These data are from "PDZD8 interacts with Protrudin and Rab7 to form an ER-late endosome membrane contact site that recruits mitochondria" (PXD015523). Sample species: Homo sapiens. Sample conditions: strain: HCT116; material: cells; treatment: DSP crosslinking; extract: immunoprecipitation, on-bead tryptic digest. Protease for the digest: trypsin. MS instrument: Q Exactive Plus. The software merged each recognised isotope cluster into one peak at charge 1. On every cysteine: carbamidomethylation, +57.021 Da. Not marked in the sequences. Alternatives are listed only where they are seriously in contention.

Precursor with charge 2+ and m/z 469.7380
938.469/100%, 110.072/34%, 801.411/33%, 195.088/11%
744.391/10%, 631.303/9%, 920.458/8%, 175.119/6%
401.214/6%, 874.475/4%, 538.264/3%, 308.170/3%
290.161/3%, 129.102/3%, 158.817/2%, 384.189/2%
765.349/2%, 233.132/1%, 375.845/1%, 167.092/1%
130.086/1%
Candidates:
1. HGLTEPER - almost certain, 99%
PTMs: none
Theoretical neutral mass: 937.4617 Da
Cleavages seen: 5 of 7
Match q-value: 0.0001
Order not fixed by the main ion series: T4-E5, P6-E7
Peak assignments:
y1	175.119
y3	401.214
y5	631.303
y6	744.391
y7	801.411
b2	195.088
b3	308.170
b5	538.264
y3-17	384.189
b3-18	290.161
a2	167.092
parent	938.469
H immonium	110.072